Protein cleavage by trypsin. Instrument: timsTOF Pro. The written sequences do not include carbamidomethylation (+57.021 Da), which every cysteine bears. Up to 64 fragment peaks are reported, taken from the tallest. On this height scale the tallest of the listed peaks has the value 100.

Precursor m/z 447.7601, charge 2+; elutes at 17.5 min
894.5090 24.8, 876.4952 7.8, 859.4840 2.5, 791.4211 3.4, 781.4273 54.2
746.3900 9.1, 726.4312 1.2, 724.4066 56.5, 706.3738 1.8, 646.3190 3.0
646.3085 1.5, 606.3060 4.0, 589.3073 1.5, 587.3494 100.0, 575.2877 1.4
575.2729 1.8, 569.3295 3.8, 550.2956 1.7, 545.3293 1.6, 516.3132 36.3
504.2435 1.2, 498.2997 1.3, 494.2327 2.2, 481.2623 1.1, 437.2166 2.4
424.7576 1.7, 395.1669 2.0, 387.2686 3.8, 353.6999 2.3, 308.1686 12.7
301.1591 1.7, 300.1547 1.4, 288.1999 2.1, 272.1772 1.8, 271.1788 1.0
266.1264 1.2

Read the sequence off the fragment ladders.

The neutral mass of the precursor (m/z 447.7601, 2+) is 893.506 Da.

y series from the C-terminal end, starting value H2O + H+ (19.018):
y2 288.1999: +269.1821 = a gap that could be L/I + R
y3 387.2686: +99.0687 = V
y4 516.3132: +129.0446 = E
y5 587.3494: +71.0362 = A
y6 724.4066: +137.0572 = H
y7 781.4273: +57.0207 = G
Gap between the last y ion and the whole peptide (MH+): 113.09 = L/I

That gives LGHAEV<269.1821>; these steps do not settle the rest. Any L could be I.

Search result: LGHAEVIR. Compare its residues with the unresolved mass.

Gap 269.1821 -> IR (269.185)
Calculated mass 893.508 Da; observed 893.506 Da.

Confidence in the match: 0.99
What each peak is: 271.1788 is y2-NH3, 288.1999 is y2, 300.1547 is AEV internal, 308.1686 is b3, 353.6999 is y6-H2O^2, 387.2686 is y3, 395.1669 is GHAE internal, 498.2997 is y4-H2O, 516.3132 is y4, 569.3295 is y5-H2O, 587.3494 is y5, 589.3073 is b6-H2O, 724.4066 is y6, 781.4273 is y7, 894.5090 is parent